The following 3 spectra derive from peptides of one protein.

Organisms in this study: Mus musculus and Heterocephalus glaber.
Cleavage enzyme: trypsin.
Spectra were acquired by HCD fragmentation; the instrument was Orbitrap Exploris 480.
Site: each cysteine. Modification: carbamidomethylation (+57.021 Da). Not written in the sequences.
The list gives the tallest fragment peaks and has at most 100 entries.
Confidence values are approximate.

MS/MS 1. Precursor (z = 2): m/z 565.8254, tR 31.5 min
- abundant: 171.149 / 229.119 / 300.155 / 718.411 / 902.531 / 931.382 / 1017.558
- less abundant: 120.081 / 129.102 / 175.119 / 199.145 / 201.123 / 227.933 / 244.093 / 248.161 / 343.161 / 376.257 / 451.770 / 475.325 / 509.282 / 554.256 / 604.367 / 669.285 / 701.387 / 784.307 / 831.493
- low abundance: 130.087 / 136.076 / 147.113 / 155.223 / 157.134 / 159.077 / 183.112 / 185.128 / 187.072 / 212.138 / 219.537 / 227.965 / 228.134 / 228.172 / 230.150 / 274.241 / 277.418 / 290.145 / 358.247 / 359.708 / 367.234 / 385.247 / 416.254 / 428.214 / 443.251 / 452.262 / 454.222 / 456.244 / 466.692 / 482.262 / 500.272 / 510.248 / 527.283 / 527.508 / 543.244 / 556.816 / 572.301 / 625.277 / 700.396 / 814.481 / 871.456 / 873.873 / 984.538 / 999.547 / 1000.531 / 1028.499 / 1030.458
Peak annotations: 718.411 y_6 | 229.119 b_2 | 902.531 y_8 | 300.155 b_3 | 1017.558 y_9 | 831.493 y_7 | 376.257 y_3 | 201.123 a_2 | 604.367 y_5 | 451.770 y_8 2+ | 129.102 y_1-H2O | 475.325 y_4 | 248.161 y_2 | 509.282 y_9 2+ | 343.161 NEV internal | 701.387 y_6-NH3 | 244.093 NE internal | 157.134 AL-CO internal | 147.113 y_1 | 1000.531 y_9-NH3 | 416.254 y_7 2+ | 999.547 y_9-H2O | 185.128 AL internal | 358.247 y_3-H2O | 130.087 y_1-NH3 | 428.214 ALNE internal | 527.283 b_5 | 187.072 DA internal | 556.816 prec-H2O 2+ | 230.150 y_2-H2O | 456.244 LNEV internal | 700.396 y_6-H2O | 359.708 y_6 2+ | 500.272 y_9-H2O 2+ | 228.134 LN internal | 159.077 DA-CO internal | 228.172 VK internal | 984.538 b_9
First choice: LDALNEVKTK
Confidence: high

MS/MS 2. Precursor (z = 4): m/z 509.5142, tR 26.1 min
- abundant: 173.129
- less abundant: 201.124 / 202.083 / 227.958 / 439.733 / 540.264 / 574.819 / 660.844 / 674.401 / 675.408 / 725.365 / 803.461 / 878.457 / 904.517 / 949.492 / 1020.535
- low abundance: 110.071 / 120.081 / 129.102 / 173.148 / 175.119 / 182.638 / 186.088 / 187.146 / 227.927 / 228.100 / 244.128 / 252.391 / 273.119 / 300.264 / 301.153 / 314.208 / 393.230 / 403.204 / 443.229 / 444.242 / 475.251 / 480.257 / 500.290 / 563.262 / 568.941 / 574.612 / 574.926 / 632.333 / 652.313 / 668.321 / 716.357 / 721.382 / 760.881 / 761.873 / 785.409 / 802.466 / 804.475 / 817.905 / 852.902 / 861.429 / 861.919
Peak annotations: 173.129 a_2 | 878.457 y_7 | 201.124 b_2 | 660.844 y_12 2+ | 574.819 y_10 2+ | 540.264 y_4 | 1020.535 y_9 | 949.492 y_8 | 725.365 y_13 2+ | 202.083 SN internal | 439.733 y_7 2+ | 668.321 y_5 | 760.881 y_14 2+ | 716.357 y_13-H2O 2+ | 861.429 y_16 2+ | 175.119 y_1 | 817.905 y_15 2+ | 475.251 y_8 2+ | 403.204 y_3 | 632.333 y_11 2+ | 574.612 y_16 3+ | 273.119 SNA internal | 301.153 GN(+0.98)K internal | 852.902 y_16-NH3 2+ | 186.088 NA internal | 110.071 immonium H | 244.128 N(+0.98)K internal | 314.208 b_3
First choice: SLLSNAEGN(+0.98)KAAPIQHNNR
Confidence: high

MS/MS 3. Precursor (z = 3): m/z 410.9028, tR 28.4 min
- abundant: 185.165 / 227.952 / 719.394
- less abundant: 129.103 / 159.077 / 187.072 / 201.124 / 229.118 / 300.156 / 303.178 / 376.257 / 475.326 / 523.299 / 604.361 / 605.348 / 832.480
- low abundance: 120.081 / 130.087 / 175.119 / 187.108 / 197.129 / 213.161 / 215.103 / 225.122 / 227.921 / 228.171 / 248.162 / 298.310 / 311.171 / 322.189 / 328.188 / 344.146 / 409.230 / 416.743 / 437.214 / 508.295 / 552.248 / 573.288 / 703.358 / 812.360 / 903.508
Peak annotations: 719.394 y_6 | 185.165 a_2 | 159.077 DA-CO internal | 229.118 LD internal | 129.103 y_1-H2O | 187.072 DA internal | 201.124 LD-CO internal | 604.361 y_5 | 832.480 y_7 | 300.156 LDA internal | 376.257 y_3 | 475.326 y_4 | 416.743 y_7 2+ | 248.162 y_2 | 213.161 b_2 | 903.508 y_8 | 328.188 b_3 | 344.146 N(+0.98)EV internal | 228.171 VK internal | 130.087 y_1-NH3
First choice: VLDALN(+0.98)EVKTK
Confidence: fairly high

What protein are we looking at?
Carbonic anhydrase (Ca1, A0AAX6ST34, Heterocephalus glaber).

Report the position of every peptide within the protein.
VLDALNEVKTK (175-185), LDALNEVKTK (176-185), SLLSNAEGNKAAPIQHNNR (243-261).

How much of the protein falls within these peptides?
The coverage comes to 30 of 275 residues, or 11%.